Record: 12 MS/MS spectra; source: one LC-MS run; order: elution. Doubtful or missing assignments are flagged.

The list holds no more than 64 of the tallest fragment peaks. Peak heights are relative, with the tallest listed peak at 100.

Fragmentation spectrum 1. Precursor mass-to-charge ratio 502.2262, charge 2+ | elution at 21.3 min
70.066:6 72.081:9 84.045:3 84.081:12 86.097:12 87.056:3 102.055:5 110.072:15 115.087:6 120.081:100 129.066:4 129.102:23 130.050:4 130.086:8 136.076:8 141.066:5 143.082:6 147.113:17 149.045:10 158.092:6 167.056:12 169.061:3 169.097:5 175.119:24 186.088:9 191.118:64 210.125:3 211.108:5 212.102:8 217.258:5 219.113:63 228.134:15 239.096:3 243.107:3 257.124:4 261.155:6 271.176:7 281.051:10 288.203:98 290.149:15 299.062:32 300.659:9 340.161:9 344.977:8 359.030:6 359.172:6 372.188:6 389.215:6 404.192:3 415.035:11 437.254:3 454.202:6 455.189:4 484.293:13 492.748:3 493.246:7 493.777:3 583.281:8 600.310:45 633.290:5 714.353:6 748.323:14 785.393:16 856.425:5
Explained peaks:
y1 +R 175.12
y2 +D 290.15
y5 +TNQ 633.29
y6 +D 748.32
y1-17 158.09
b4-18 454.20
a1 129.07
a2 228.13
imm V 72.08
imm Q-17 84.05
imm N 87.06
Candidate sequences:
1. [+42.0106]-NVDTNQDR [40%]

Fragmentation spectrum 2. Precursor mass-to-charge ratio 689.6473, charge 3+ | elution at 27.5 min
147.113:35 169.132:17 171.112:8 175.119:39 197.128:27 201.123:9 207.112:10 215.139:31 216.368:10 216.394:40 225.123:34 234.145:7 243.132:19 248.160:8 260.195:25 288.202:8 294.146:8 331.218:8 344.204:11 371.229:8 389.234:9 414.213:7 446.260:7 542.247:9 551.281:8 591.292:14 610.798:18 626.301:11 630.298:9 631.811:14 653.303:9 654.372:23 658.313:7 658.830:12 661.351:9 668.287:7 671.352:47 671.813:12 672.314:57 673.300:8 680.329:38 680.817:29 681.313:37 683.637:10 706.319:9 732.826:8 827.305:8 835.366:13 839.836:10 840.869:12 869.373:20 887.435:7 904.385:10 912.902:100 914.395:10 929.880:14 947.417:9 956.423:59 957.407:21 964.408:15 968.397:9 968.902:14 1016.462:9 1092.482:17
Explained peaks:
y1 +K 147.11
y2 +I 260.20
y3 +E 389.23
y5 +SD 591.29
y6 +D 706.32
y7 +E 835.37
y8 +E 964.41
y9 +K 1092.48
y10(2+) +K 610.80
y12(2+) +ED 732.83
y14(2+) +SE 840.87
y15(2+) +G 869.37
y16(2+) +S 912.90
y17(2+) +S 956.42
b2 +[+42.0106]-LS 243.13
b12(2+) 681.31
b15(2+) +DSD 839.84
b16(2+) +E 904.39
y3-18 371.23
y17-18(2+) 947.42
b2-18 225.12
b9-18 957.41
b12-18(2+) 672.31
a2 215.14
prec-18(3+) 683.64
Candidate sequences:
1. [+42.0106]-LSSGSEEDKKEEDSDEIK [85%]

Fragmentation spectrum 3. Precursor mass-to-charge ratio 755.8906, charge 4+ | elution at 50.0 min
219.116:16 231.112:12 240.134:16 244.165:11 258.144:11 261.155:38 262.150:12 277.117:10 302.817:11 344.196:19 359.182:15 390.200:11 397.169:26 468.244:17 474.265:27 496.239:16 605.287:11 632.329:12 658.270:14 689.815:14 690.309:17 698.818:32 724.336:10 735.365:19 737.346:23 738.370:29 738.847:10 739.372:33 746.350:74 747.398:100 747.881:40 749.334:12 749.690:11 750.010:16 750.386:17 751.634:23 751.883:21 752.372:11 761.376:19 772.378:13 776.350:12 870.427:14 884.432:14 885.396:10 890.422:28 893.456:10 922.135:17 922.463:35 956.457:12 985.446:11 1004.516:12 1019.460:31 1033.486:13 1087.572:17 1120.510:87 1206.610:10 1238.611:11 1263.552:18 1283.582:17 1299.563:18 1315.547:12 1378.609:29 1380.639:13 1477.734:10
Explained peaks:
y2 +SR 262.15
y5 +EQL 632.33
y6 +E 761.38
y7 +E 890.42
y8 +E 1019.46
y9 +T 1120.51
y10 +Y 1283.58
y11 +P 1380.64
b2 +IF 261.16
y12-17(2+) 738.85
prec-17(4+) 751.63
prec-17(4+) 13C 751.88
Candidate sequences:
1. IFLVFGYQFGNIKLPYTEEEEQLSR [90%]

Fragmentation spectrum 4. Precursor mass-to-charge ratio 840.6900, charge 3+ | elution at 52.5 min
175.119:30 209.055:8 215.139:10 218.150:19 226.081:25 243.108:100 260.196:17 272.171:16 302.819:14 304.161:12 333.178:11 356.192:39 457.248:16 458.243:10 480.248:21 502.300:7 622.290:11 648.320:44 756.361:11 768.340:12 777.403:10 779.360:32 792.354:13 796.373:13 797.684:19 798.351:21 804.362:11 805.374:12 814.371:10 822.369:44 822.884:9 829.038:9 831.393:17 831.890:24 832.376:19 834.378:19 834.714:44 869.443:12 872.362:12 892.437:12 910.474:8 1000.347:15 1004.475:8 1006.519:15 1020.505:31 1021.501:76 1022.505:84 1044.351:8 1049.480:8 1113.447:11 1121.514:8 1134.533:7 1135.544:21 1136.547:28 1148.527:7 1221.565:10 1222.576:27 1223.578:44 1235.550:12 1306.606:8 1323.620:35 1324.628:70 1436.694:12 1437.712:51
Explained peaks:
y2 +LK 260.20
y6 648.32
y7 +M 779.36
y8 +L 892.44
y10 +DN 1121.51
y11 +N 1235.55
b9 1044.35
Candidate sequences:
1. DGTS[+27.9949]HPNM[+15.9949]C[+57.0215]LQNDNLMGSEDLK [20%]
2. DGT[+27.9949]SHPNM[+15.9949]C[+57.0215]LQNDNLMGSEDLK [5%]
3. [+27.9949]-DGTSHPNM[+15.9949]C[+57.0215]LQNDNLMGSEDLK [5%]

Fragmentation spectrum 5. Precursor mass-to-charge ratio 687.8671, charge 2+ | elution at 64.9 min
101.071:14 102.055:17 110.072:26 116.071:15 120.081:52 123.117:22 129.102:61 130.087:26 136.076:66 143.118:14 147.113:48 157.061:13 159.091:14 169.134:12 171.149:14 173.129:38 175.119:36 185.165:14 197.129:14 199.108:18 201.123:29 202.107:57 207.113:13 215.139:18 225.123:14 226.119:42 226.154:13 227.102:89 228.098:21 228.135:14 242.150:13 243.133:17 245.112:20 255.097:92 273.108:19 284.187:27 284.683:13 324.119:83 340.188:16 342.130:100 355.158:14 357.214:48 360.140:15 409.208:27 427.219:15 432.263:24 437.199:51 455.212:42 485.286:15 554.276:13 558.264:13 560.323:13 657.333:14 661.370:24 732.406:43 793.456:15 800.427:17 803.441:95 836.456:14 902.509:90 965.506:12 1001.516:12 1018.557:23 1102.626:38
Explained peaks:
y1 +K 147.11
y3 +WV 432.26
y4 +Q 560.32
y5 +T 661.37
y6 +A 732.41
y7 +A 803.44
y8 +V 902.51
y10 +SI 1102.63
b2 +[+42.0106]-TE 273.11
b3 +S 360.14
y1-18 129.10
y1-17 130.09
b2-18 255.10
b3-18 342.13
b4-18 455.21
b5-18 554.28
a1 116.07
a2 245.11
int VAA 242.15
imm Q 101.07
imm E 102.06
imm W 159.09
Candidate sequences:
1. [+42.0106]-TESIVAATQWVK [85%]

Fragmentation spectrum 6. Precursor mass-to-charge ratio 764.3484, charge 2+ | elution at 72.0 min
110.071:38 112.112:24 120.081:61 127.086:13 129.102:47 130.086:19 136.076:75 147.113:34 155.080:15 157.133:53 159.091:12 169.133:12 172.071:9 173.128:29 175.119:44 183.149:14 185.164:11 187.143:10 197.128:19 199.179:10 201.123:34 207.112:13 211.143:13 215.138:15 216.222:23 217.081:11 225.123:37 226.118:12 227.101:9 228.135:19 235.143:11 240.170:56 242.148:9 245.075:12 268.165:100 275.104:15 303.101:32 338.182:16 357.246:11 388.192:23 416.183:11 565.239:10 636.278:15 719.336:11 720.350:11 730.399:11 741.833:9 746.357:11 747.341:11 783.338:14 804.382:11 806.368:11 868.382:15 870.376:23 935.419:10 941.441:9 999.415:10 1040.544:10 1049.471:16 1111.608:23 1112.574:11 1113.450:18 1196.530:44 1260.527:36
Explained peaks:
y1 +R 175.12
y4 +EM[+15.9949]N 565.24
y5 +A 636.28
y6 +F 783.34
y7 +S 870.38
y8 +E 999.42
y9 +N 1113.45
y10 +F 1260.53
b2 +[+26.0157]-IQ 268.17
y8-64 935.42
y10-64 1196.53
a1 112.11
a2 240.17
imm F 120.08
Candidate sequences:
1. [+26.0157]-IQFNESFAEM[+15.9949]NR [85%]

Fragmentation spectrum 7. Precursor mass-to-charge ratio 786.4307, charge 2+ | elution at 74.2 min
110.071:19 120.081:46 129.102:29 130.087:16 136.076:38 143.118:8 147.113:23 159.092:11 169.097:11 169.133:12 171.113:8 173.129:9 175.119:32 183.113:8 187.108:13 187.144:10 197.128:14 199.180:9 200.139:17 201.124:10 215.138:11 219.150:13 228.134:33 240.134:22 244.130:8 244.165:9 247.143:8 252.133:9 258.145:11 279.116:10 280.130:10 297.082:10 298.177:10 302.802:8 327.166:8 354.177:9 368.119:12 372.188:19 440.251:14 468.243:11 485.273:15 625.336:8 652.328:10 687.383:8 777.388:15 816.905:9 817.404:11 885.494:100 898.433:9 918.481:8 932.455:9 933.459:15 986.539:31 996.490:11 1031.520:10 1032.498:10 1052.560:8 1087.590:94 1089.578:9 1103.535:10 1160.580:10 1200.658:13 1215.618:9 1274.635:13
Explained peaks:
y1 +R 175.12
y7 885.49
y8 +T 986.54
y9 +T 1087.59
b3 +GSL 258.15
b4 +N 372.19
b5 +I 485.27
b3-18 240.13
b4-18 354.18
b5-17 468.24
imm W 159.09
Candidate sequences:
1. GSLNITTP[+15.9949]GIQIWR [25%]
2. GSLNITTPGIQIW[+15.9949]R [10%]

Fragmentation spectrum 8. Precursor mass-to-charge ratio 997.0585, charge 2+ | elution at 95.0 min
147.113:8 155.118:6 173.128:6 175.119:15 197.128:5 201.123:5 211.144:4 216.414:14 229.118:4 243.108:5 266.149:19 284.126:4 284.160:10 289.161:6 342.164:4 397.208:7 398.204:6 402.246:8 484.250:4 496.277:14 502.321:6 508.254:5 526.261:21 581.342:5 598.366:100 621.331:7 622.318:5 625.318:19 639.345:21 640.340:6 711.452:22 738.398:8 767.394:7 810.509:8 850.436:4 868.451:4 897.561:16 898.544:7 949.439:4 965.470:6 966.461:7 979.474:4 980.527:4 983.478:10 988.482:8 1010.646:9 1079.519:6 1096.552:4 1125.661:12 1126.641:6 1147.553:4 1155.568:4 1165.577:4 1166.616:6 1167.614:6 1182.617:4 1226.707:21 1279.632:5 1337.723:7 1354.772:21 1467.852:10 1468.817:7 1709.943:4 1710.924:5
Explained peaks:
y1 +R 175.12
y2 +N 289.16
y3 +I 402.25
y5 +PV 598.37
y6 +I 711.45
y10 1125.66
y11 +T 1226.71
y12 +Q 1354.77
y13 +L 1467.85
y15 +NQ 1709.94
b2 +[+42.0106]-LQ 284.16
b3 +N 398.20
b4 +Q 526.26
b5 +L 639.35
b7 +QT 868.45
b8 +D 983.48
b9 +L 1096.55
y5-17 581.34
b2-18 266.15
b4-18 508.25
b5-18 621.33
b5-17 622.32
b7-18 850.44
b8-18 965.47
b10-18 1165.58
int LS-28 173.13
int PV 197.13
int LS 201.12
int IP 211.14
int DL 229.12
int QN 243.11
int QNQL 484.25
Candidate sequences:
1. [+42.0106]-LQNQLQTDLSVIPVINR [60%]

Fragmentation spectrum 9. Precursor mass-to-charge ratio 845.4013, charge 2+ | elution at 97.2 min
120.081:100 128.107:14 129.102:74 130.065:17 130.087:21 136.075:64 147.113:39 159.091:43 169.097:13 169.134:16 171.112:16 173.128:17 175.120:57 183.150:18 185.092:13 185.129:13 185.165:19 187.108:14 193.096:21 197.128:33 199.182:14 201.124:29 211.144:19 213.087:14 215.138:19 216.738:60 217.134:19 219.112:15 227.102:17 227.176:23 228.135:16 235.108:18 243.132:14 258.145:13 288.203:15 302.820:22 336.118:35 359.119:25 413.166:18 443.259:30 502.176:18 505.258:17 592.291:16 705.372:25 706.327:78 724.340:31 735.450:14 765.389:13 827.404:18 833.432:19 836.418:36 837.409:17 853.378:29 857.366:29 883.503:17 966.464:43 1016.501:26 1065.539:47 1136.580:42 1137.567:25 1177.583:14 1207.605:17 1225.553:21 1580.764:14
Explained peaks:
y1 +R 175.12
y6 853.38
y8 +VL 1065.54
y9 +A 1136.58
y10 +A 1207.61
b3 +GYD 336.12
b7 724.34
b8 +L 837.41
b9 +E 966.46
b7-18 706.33
a2 193.10
imm F 120.08
imm Y 136.08
imm W 159.09
Candidate sequences:
1. GYDFAAVLEW[+15.9949]FAER [70%]

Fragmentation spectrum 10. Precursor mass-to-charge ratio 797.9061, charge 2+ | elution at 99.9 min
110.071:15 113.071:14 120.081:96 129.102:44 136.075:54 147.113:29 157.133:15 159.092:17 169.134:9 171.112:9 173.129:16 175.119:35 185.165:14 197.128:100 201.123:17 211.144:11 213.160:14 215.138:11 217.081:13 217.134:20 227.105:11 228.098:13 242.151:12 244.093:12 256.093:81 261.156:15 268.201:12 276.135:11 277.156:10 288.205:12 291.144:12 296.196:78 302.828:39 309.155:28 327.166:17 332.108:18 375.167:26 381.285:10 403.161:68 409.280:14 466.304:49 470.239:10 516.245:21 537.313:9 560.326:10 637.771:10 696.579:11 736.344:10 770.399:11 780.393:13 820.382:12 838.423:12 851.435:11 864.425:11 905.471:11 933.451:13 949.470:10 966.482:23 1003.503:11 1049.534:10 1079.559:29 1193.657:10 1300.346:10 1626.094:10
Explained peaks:
y1 +K 147.11
y4 +HYI 560.33
y6 +MF 838.42
y7 +Q 966.48
y8 +I 1079.56
b2 +[+26.0157]-ND 256.09
b3 +F 403.16
b4 +L 516.25
y1-18 129.10
y7-17 949.47
a1 113.07
a2 228.10
a3 375.17
imm H 110.07
imm F 120.08
imm Y 136.08
Candidate sequences:
1. [+26.0157]-NDFLIQMFHYIK [85%]

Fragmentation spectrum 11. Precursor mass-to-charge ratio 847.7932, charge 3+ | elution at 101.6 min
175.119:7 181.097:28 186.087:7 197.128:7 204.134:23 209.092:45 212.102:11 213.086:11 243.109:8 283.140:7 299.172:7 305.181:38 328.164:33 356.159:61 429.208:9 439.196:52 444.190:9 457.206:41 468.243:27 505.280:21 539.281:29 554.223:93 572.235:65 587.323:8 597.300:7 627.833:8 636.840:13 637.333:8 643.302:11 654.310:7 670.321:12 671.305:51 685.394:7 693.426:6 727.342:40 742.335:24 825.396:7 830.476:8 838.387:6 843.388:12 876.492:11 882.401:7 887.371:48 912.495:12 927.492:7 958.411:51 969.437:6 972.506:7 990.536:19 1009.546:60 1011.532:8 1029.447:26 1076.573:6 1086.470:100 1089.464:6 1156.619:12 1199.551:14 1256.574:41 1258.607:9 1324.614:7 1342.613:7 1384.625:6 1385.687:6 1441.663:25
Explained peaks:
y1 +R 175.12
y8 912.50
y9 +P 1009.55
y9(2+) 505.28
y10 +F 1156.62
b8 876.49
b9 +N 990.54
b12(2+) +PNA 636.84
b12-18(2+) 627.83
Candidate sequences:
1. [+42.0106]-VHLTGINVNPNALFPPVEFPAPR [25%]

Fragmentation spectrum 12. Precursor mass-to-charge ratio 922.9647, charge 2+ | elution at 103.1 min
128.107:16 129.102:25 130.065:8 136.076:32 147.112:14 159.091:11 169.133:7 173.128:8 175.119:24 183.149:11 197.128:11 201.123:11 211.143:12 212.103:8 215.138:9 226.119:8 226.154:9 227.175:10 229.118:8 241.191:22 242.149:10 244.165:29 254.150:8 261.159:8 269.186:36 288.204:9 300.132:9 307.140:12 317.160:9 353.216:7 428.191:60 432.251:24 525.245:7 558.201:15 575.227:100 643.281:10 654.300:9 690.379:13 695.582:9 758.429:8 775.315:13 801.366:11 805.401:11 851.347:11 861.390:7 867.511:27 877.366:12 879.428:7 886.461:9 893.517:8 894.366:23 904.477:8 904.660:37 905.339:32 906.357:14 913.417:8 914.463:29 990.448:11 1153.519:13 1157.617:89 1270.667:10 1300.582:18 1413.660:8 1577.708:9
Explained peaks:
y1 +K 147.11
y2 +P 244.17
y8 990.45
y9 +Y 1153.52
y10 +F 1300.58
y11 +L 1413.66
b2 +[+42.0106]-IL 269.19
b3 +Y 432.25
b12(2+) 801.37
y1-18 129.10
y2-18 226.15
a1 128.11
a2 241.19
prec-17(2+) 914.46
imm Y 136.08
Candidate sequences:
1. [+42.0106]-ILYLFYEDMKENPK [70%]

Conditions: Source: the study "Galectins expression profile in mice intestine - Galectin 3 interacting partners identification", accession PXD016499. The analysed material came from Mus musculus. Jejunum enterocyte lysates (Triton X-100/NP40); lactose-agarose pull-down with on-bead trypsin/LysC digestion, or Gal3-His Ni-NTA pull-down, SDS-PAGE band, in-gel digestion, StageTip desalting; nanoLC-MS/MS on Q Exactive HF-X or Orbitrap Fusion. Sample conditions: strain: C57BL/6; material: jejunum enterocytes. Proteins were subjected to digestion with trypsin. Fragmented using HCD.